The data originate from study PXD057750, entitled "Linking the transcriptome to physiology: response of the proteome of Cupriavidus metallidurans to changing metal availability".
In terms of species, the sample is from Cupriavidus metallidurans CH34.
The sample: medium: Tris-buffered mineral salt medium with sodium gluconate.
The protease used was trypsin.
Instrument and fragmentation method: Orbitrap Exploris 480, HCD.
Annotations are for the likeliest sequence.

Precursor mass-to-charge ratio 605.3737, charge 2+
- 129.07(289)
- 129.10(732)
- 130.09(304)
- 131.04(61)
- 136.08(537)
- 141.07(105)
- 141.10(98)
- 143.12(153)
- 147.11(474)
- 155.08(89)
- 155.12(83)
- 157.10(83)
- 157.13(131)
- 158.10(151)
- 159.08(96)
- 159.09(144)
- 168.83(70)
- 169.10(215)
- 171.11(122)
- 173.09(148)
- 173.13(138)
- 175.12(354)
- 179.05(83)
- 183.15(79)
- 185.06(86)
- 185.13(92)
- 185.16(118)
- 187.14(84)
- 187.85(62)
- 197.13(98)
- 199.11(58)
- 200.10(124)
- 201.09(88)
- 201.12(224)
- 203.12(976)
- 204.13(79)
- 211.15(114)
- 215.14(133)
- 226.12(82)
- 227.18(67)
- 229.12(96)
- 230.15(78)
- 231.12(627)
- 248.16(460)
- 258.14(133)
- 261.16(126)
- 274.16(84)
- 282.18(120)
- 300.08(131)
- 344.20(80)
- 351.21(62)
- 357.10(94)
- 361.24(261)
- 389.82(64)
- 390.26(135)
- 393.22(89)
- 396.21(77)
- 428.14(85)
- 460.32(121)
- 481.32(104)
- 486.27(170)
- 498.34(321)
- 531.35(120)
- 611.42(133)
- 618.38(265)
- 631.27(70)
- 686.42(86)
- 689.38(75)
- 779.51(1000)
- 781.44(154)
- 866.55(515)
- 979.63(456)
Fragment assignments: {"y1": 175.12, "a2": 203.12, "b2": 231.12, "int PAI": 282.18, "b3": 344.20, "y7^2": 390.26, "y4-NH3": 481.32, "y4": 498.34, "y10-NH3^2": 531.35, "y5": 611.42, "y7": 779.51, "y8": 866.55, "y9": 979.63}
Leading candidate: MVLSPAIPILR - 99%
PTMs: none
Theoretical neutral mass: 1208.7315 Da
Precursor mass error: +1.1 ppm
Share of listed intensity explained: 36%
Bonds covered: 6 of 10
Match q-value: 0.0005
Organism: Cupriavidus metallidurans